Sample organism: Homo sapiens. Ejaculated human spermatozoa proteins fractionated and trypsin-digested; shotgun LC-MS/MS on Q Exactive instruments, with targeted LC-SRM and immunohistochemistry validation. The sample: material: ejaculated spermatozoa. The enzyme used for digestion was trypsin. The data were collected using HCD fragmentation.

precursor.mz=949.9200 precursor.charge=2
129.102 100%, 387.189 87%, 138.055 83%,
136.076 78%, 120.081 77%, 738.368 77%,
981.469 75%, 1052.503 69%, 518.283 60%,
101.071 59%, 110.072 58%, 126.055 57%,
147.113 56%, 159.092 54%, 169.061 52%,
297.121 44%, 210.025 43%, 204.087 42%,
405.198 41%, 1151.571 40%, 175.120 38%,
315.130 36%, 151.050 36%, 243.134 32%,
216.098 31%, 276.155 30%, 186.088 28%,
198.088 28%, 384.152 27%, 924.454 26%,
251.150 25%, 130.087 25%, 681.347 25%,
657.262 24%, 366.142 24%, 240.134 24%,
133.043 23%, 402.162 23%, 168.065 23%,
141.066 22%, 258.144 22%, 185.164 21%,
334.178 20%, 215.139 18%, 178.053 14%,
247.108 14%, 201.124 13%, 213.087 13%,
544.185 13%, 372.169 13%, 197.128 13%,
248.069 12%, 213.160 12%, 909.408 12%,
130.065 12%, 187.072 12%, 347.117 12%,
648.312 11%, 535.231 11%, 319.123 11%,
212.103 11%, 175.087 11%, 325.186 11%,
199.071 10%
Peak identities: 147.11 is y1 +K; 276.16 is y2 +E; 405.20 is y3 +E; 518.28 is y4 +I; 681.35 is y5 +Y; 738.37 is y6 +G; 924.45 is y7 +W; 981.47 is y8 +G; 1052.50 is y9 +A; 1151.57 is y10 +V; 187.07 is b2 +(ac)-GS; 315.13 is b3 +Q; 402.16 is b4 +S; 129.10 is y1-H2O; 130.09 is y1-NH3; 258.14 is y2-H2O; 387.19 is y3-H2O; 169.06 is b2-H2O; 297.12 is b3-H2O; 384.15 is b4-H2O; 544.19 is b5-H2O; 198.09 is int. SQ-H2O; 215.14 is int. IE-CO; 216.10 is int. SQ; 243.13 is int. IE; 248.07 is int. SC(cam); 319.12 is int. C(cam)W-CO; 334.18 is int. GYI; 347.12 is int. C(cam)W; 372.17 is int. AGWG; 101.07 is Q immonium; 133.04 is C(cam) immonium; 136.08 is Y immonium; 159.09 is W immonium
Leading candidate: (ac)-GSQSC(cam)WVAGWGYIEEK
Conf.: 0.99
Explained intensity: 63%; Bonds covered: 13 of 15; Protein match: Acrosin (ACR, P10323); Location: 173-188; Protein's organism: Homo sapiens; Order taken from the database: G1-S2, C5-W6